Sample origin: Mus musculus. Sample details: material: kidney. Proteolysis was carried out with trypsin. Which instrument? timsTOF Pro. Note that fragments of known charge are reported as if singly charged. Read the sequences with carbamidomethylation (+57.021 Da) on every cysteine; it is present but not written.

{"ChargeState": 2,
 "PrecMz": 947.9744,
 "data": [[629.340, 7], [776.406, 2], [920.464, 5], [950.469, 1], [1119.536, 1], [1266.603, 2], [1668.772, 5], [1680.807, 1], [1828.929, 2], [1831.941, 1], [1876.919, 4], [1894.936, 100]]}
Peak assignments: 629.34 [y5]; 776.41 [y6]; 920.46 [y8]; 1668.77 [y15]; 1119.54 [b11]; 1266.60 [b12]; 1894.94 [p]
Top hit: IIGGSM[Oxidation]DAK[hydroxyisobutyryl]GSFPWQAK
Confidence: 35%
Close rivals: none found